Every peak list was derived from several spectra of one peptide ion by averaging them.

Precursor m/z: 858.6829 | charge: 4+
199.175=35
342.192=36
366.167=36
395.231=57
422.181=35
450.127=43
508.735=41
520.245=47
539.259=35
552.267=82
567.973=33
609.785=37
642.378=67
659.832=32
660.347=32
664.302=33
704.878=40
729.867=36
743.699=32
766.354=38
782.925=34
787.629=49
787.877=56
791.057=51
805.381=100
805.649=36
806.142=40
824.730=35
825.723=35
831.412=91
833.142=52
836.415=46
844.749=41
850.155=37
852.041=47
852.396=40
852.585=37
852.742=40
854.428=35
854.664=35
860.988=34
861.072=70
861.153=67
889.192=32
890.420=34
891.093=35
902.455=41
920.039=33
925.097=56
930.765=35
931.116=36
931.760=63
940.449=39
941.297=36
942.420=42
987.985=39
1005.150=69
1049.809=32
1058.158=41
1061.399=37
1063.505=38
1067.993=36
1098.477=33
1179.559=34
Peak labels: {"552.267": "b(5)", "642.378": "y(6)", "791.057": "y(21)^3", "987.985": "y(18)^2", "930.765": "b(24)^3"}
Candidate peptides:
- LTAHEVLC[Carbamidomethyl]HPWIC[Carbamidomethyl]DHGVAPDRPLDPAVLSR: 60%

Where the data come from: Source organism: Zea mays. Fragmentation = CID.